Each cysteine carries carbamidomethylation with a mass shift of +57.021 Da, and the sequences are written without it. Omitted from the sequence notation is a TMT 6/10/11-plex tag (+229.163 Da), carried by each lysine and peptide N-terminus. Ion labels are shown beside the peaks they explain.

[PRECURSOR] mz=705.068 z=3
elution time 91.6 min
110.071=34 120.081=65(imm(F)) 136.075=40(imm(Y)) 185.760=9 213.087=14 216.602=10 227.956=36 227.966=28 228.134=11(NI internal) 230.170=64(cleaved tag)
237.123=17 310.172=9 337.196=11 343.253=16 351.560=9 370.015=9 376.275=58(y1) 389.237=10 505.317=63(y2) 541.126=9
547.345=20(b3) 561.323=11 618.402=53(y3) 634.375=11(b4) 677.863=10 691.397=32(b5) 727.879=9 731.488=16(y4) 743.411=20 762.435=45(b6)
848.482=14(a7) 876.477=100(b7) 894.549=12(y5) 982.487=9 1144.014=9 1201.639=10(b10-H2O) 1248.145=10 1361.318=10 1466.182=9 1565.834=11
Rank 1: GFISGANIETYLLEK
Probability: 99%
Lower-ranked matches: none found
Mods: only the fixed ones
Stretches of unproven order: G1-I3, I8-T10

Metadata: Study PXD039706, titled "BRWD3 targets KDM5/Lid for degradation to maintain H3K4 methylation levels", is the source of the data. Organism of origin: Drosophila melanogaster. The sample: material: embryos; time: 18-24 h after egg laying; extract: anti-HA immunoprecipitation; mixed conditions: BRWD3-HA IP and Oregon-R control IP, 3 replicates each. Proteins were cut into peptides with trypsin. Spectra were recorded on Orbitrap Fusion using HCD fragmentation.